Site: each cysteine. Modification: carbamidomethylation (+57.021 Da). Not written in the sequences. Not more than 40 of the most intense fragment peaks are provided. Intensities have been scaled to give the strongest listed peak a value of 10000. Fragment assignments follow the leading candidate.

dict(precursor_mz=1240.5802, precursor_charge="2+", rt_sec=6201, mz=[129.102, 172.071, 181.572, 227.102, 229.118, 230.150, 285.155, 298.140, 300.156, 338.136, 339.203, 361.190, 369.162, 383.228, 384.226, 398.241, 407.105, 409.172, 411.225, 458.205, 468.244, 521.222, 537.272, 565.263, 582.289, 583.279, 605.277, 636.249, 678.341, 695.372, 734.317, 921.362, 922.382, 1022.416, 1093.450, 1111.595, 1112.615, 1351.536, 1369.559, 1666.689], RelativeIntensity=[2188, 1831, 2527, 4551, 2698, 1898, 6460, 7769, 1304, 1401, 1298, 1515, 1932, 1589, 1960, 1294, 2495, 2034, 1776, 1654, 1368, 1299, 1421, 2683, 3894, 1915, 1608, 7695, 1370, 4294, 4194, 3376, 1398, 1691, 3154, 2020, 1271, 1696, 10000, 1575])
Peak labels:
1111.595 → y11
230.150 → b2 +TK
361.190 → b3 +M
521.222 → b4 +C
636.249 → b5 +D
921.362 → b8 +PGM
1022.416 → b9 +T
1093.450 → b10 +A
1369.559 → b12 +FE
1666.689 → b15 +PEA
300.156 → y3-H2O
1351.536 → b12-H2O
285.155 → int(LGN)
298.140 → int(PEA)
384.226 → int(GNLV)
398.241 → int(LGNL)
407.105 → int(MCD)
411.225 → int(PEAL)
458.205 → int(PGMTA)
468.244 → int(PEALG)
582.289 → int(PEALGN)
605.277 → int(PGMTAF)
Candidates, best first:
  TKMCDPGMTAFEPEALGNLVEGL	highly likely, 90%
Error: +1.0 ppm
Matched intensity: 62%
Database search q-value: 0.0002
Protein: Calcium/calmodulin-dependent protein kinase type II subunit alpha (CAMK2A, Q9UQM7)
Location: 370-392
Order taken from the database: T1-K2, P6-M8, F11-E12, P13-A15, L16-L23

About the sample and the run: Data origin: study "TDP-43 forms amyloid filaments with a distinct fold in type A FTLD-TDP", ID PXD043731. Derived from Homo sapiens. Protease: chymotrypsin. Instrument = Orbitrap Eclipse; fragmentation = HCD.